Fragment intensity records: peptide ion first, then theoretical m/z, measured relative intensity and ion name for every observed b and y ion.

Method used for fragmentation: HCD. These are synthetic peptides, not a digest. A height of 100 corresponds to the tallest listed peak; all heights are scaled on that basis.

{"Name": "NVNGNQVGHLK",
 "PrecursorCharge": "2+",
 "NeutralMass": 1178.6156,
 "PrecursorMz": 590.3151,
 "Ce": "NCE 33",
 "mzs": [147.113, 214.119, 260.197, 328.162, 397.256, 454.277, 483.759, 553.346, 681.404, 795.447, 852.469, 920.433, 966.512],
 "intensities": [44, 28, 18, 5, 6, 31, 18, 13, 6, 10, 33, 5, 100],
 "ann": ["y1", "b2", "y2", "b3", "y3", "y4", "y9^2", "y5", "y6", "y7", "y8", "b9", "y9"]}

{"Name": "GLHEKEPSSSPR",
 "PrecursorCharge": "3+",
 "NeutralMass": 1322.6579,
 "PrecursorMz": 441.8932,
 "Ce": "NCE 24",
 "mzs": [171.113, 272.172, 308.172, 315.664, 347.680, 359.204, 396.206, 437.214, 439.722, 444.233, 446.236, 483.238, 508.754, 526.754, 533.268, 565.309, 577.283, 630.321, 694.352, 759.363, 887.458],
 "intensities": [8, 7, 19, 100, 29, 15, 16, 14, 23, 7, 44, 6, 29, 9, 36, 11, 73, 48, 29, 6, 4],
 "ann": ["b2", "y2", "b3", "y6^2", "b6^2", "y3", "b7^2", "b4", "b8^2", "y8^2", "y4", "b9^2", "y9^2", "b10^2", "y5", "b5", "y10^2", "y6", "b6", "y7", "y8"]}

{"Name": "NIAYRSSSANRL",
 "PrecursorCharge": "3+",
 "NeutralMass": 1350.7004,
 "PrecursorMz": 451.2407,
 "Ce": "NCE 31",
 "mzs": [132.102, 228.134, 402.246, 440.220, 445.744, 473.283, 527.275, 560.315, 562.794, 619.336, 647.347, 734.379],
 "intensities": [1, 5, 3, 6, 3, 5, 25, 5, 100, 7, 2, 6],
 "ann": ["y1", "b2", "y3", "b8^2", "y8^2", "y4", "y9^2", "y5", "y10^2", "y11^2", "y6", "y7"]}

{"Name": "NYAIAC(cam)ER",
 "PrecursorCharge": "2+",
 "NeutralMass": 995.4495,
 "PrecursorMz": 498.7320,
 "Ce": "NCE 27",
 "mzs": [175.119, 278.114, 304.162, 324.660, 349.151, 360.179, 441.711, 462.235, 464.192, 533.272, 535.229, 648.313, 719.350, 882.414],
 "intensities": [2, 34, 1, 2, 33, 1, 2, 2, 7, 1, 48, 54, 100, 2],
 "ann": ["y1", "b2", "y2", "y5^2", "b3", "y6^2", "y7^2", "b4", "y3", "b5", "y4", "y5", "y6", "y7"]}

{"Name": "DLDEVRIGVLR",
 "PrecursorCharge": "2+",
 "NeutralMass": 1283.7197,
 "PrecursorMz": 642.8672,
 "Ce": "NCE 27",
 "mzs": [175.119, 229.118, 288.203, 344.145, 406.777, 444.293, 471.298, 473.188, 528.812, 557.377, 572.256, 585.354, 728.357, 841.441, 898.463, 997.531, 1110.615],
 "intensities": [21, 4, 2, 5, 28, 5, 53, 4, 6, 7, 1, 100, 5, 1, 2, 4, 15],
 "ann": ["y1", "b2", "y2", "b3", "y7^2", "y4", "y8^2", "b4", "y9^2", "y5", "b5", "y10^2", "b6", "b7", "b8", "b9", "b10"]}

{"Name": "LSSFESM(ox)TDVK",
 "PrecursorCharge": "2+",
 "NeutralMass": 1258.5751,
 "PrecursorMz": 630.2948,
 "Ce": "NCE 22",
 "mzs": [147.113, 201.123, 246.181, 288.155, 361.208, 413.187, 435.224, 462.256, 486.721, 530.237, 564.266, 573.753, 609.291, 651.298, 696.323, 798.334, 825.366, 899.382, 972.434, 1014.408, 1059.466, 1113.477, 1146.498],
 "intensities": [19, 65, 29, 7, 7, 2, 9, 12, 10, 69, 18, 27, 12, 2, 70, 4, 74, 2, 44, 18, 100, 10, 32],
 "ann": ["y1", "b2", "y2", "b3", "y3", "y7^2", "b4", "y4", "y8^2", "y9^2", "b5", "y10^2", "y5", "b6", "y6", "b7", "y7", "b8", "y8", "b9", "y9", "b10", "y10"]}

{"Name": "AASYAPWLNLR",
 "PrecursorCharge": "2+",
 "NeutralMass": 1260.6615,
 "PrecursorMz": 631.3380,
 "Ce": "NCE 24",
 "mzs": [143.081, 175.119, 230.114, 288.203, 393.177, 399.735, 402.246, 435.253, 464.214, 515.330, 516.785, 560.301, 798.462, 860.430, 869.499, 1032.562, 1119.595],
 "intensities": [8, 7, 10, 3, 14, 18, 6, 12, 25, 4, 2, 7, 100, 4, 21, 7, 6],
 "ann": ["b2", "y1", "b3", "y2", "b4", "y6^2", "y3", "y7^2", "b5", "y4", "y8^2", "y9^2", "y6", "b8", "y7", "y8", "y9"]}

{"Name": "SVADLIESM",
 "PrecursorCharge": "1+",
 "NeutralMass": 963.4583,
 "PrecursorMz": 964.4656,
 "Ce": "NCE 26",
 "mzs": [150.058, 187.108, 237.090, 258.145, 366.133, 373.172, 479.217, 486.256, 592.301, 599.340, 707.328, 728.383, 778.365, 815.415],
 "intensities": [2, 5, 5, 2, 6, 33, 10, 100, 5, 56, 2, 34, 5, 16],
 "ann": ["y1", "b2", "y2", "b3", "y3", "b4", "y4", "b5", "y5", "b6", "y6", "b7", "y7", "b8"]}

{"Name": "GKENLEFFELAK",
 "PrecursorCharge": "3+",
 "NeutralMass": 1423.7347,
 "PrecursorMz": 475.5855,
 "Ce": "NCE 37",
 "mzs": [147.113, 186.124, 218.150, 271.650, 304.176, 315.166, 331.234, 377.710, 429.209, 460.277, 542.293, 607.345, 671.336, 754.413, 818.404, 883.456],
 "intensities": [71, 51, 100, 4, 6, 24, 79, 3, 46, 83, 42, 100, 16, 79, 6, 10],
 "ann": ["y1", "b2", "y2", "b5^2", "y5^2", "b3", "y3", "y6^2", "b4", "y4", "b5", "y5", "b6", "y6", "b7", "y7"]}

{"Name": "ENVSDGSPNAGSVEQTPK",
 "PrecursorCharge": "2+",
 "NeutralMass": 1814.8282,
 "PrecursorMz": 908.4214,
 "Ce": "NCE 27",
 "mzs": [147.113, 244.093, 244.166, 343.161, 345.213, 473.272, 545.220, 564.288, 602.314, 689.274, 786.879, 788.415, 845.436, 916.473, 1127.569, 1214.601, 1271.623, 1386.650, 1473.682],
 "intensities": [6, 37, 25, 17, 14, 6, 7, 24, 7, 16, 8, 6, 23, 11, 100, 13, 23, 16, 28],
 "ann": ["y1", "b2", "y2", "b3", "y3", "y4", "b5", "y11^2", "y5", "b7", "y16^2", "y7", "y8", "y9", "y11", "y12", "y13", "y14", "y15"]}

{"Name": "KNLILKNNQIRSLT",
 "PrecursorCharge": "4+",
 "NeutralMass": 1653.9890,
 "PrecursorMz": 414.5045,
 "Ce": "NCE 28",
 "mzs": [120.066, 235.160, 243.145, 356.229, 412.771, 445.945, 469.313, 469.793, 474.956, 476.283, 512.651, 533.822, 537.307, 582.397, 589.367, 590.364, 593.849, 710.492, 711.931, 945.511],
 "intensities": [100, 2, 10, 65, 7, 18, 32, 22, 51, 91, 28, 6, 21, 20, 55, 15, 34, 6, 12, 10],
 "ann": ["y1", "b4^2", "b2", "b3", "b7^2", "b11^3", "b4", "b8^2", "b12^3", "y4", "b13^3", "b9^2", "y9^2", "b5", "y5", "b10^2", "y10^2", "b6", "b12^2", "y8"]}

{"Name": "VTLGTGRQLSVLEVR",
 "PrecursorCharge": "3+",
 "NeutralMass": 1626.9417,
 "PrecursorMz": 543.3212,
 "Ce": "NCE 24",
 "mzs": [175.119, 201.123, 258.661, 274.187, 308.195, 314.207, 371.229, 403.230, 407.233, 463.775, 472.277, 472.282, 507.291, 516.314, 556.825, 578.844, 615.382, 629.367, 657.878, 702.414, 714.420, 764.944, 813.458, 1013.574, 1112.642],
 "intensities": [1, 23, 1, 3, 1, 1, 1, 2, 2, 2, 1, 1, 1, 6, 1, 8, 4, 11, 61, 5, 100, 28, 1, 1, 1],
 "ann": ["y1", "b2", "y4^2", "y2", "y5^2", "b3", "b4", "y3", "b8^2", "b9^2", "b5", "y8^2", "b10^2", "y4", "b11^2", "y10^2", "y5", "y11^2", "y12^2", "y6", "y13^2", "y14^2", "b8", "b10", "b11"]}

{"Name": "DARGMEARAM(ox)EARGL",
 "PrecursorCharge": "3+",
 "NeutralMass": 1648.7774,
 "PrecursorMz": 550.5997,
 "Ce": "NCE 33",
 "mzs": [132.102, 187.071, 189.123, 266.121, 343.172, 345.224, 416.262, 444.211, 460.243, 495.761, 531.234, 553.247, 560.282, 617.769, 654.313, 660.277, 692.340, 763.377],
 "intensities": [59, 18, 18, 4, 10, 3, 36, 16, 4, 100, 22, 6, 11, 23, 36, 69, 16, 9],
 "ann": ["y1", "b2", "y2", "b5^2", "b3", "y3", "y4", "b8^2", "y8^2", "y9^2", "b5", "b10^2", "y10^2", "b11^2", "y12^2", "b6", "y6", "y7"]}

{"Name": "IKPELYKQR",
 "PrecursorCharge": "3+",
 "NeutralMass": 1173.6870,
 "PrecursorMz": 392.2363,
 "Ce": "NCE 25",
 "mzs": [175.119, 216.140, 242.186, 297.672, 303.178, 354.214, 418.735, 431.272, 467.261, 531.309, 581.366, 594.336, 707.420, 836.462, 933.515],
 "intensities": [1, 1, 3, 1, 2, 2, 2, 3, 100, 15, 1, 5, 8, 3, 1],
 "ann": ["y1", "y3^2", "b2", "y4^2", "y2", "y5^2", "y6^2", "y3", "y7^2", "y8^2", "b5", "y4", "y5", "y6", "y7"]}